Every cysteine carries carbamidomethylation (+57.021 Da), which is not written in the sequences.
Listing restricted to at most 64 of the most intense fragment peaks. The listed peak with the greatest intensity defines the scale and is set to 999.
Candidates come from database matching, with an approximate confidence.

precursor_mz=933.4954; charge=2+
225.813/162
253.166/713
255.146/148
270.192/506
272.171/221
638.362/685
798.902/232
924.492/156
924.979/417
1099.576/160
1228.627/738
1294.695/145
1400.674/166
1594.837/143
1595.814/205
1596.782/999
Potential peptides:
- IRPVGDELASGSGQINPR: fairly confident
Modified residues: none | Precursor mass error: +0.4 ppm | Backbone bonds with an ion: 5 of 17 | Protein match: Uncharacterized protein (A0A3Q7HZF2) | Location: 473-490 | Protein's organism: Solanum lycopersicum | Stretches of unproven order: I1-R2, P3-V4, G5-D6, L8-N16, P17-R18
Peaks accounted for: 253.166 = b(2)-NH3, 255.146 = y(2)-NH3, 270.192 = b(2), 272.171 = y(2), 638.362 = b(6), 798.902 = y(16)²⁺, 924.492 = p-H2O²⁺, 924.979 = p-NH3²⁺, 1099.576 = y(11), 1228.627 = y(12), 1400.674 = y(14), 1596.782 = y(16)

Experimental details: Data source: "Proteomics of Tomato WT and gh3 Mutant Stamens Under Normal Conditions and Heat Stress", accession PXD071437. Organism of origin: Solanum lycopersicum. Recorded for this sample: strain: Micro-Tom; material: stamens from 10 mm floral buds. The digesting enzyme was trypsin. MS/MS acquired on Q Exactive.